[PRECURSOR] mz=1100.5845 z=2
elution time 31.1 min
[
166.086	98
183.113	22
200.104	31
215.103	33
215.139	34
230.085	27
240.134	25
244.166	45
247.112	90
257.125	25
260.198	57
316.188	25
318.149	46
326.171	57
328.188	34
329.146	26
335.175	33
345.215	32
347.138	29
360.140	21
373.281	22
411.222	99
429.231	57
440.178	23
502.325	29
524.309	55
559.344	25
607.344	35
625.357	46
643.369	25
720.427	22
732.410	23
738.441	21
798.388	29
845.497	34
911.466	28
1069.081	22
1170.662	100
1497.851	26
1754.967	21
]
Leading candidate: VM[Oxidation]AQGAEAQKPLDLTEELLK
Probability: 99%
Alternative assignments: nothing close
Modifications: oxidation on M2 | Monoisotopic mass: 2199.1457 Da | Mass error: +4.0 ppm | Matched intensity: 41% | Bond coverage: 10 of 19 | Precursor neutral mass: 2199.154 Da | Order not fixed by the main ion series: V1-M2, G5-E7, A8-K10, P11-D13, T15-E16, L19-K20
Identified fragments:
  183.113 b2-CH4SO
  247.112 b2
  257.125 internal AQG
  260.198 y2
  318.149 b3
  326.171 internal PLD
  329.146 internal EAQ
  347.138 internal M[Oxidation]AQ
  360.140 internal TEE
  373.281 y3
  502.325 y4
  732.410 y6
  845.497 y7
  1170.662 y10
  1497.851 y13
  1754.967 y16

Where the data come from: The sample is from Glycine max. The study looks for proteins that associate with soybean isoflavone synthase 2 (GmIFS2) in stems infected with Sclerotinia sclerotiorum, to characterise the isoflavonoid metabolon linked to glyceollin biosynthesis. GmIFS2-YFP transgenic plants were pulled down with anti-GFP beads and compared with wild-type extracts spiked with recombinant YFP, with three biological replicates per group. Digestion protease: trypsin. Note that the instrument was Q Exactive.